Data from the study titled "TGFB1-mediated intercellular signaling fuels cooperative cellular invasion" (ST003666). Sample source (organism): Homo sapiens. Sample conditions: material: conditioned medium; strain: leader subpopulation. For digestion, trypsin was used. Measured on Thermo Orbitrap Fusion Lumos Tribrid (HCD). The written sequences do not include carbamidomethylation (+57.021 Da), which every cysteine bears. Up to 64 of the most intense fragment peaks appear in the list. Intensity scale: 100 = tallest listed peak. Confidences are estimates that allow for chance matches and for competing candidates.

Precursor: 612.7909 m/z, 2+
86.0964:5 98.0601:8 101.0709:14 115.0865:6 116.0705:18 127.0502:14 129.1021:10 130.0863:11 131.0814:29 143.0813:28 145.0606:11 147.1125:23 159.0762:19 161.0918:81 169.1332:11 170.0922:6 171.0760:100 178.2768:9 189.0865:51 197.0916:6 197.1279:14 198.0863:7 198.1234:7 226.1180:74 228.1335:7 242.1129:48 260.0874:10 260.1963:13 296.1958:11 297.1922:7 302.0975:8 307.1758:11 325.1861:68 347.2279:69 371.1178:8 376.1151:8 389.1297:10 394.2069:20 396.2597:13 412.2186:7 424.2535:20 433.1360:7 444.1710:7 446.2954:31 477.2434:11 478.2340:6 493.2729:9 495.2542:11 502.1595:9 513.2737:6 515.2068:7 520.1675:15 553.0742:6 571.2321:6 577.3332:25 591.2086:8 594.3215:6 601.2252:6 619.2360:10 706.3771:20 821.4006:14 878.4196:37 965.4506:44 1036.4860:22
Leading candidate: TSASGDEMVSLK (prob. 0.99)
Modifications: none | Elemental formula: C49H85N13O21S | Theoretical neutral mass: 1223.5704 Da | Intensity explained: 59% | Backbone bonds with an ion: 10 of 11 | Protein: Heat shock protein HSP 90-alpha (HSP90AA1, P07900) | Position in protein: 467-478 | Species: Homo sapiens | Neutral mass: 1223.567 Da | Cleavage: one end was not made by the enzyme
Peak assignments: {"y1": 147.11, "y2": 260.20, "y3": 347.23, "y4": 446.30, "y5": 577.33, "y6": 706.38, "y7": 821.40, "y8": 878.42, "y9": 965.45, "y10": 1036.49, "b2": 189.09, "y1-H2O": 129.10, "y1-NH3": 130.09, "b2-H2O": 171.08, "b3-H2O": 242.11, "a2": 161.09, "internal SG-H2O": 127.05, "internal SA-CO": 131.08, "internal SG": 145.06, "internal SA": 159.08, "internal SGD": 260.09, "internal GDE": 302.10, "internal DEM": 376.12, "internal SGDE": 389.13, "internal GDEM": 433.14, "imm. L/I": 86.10}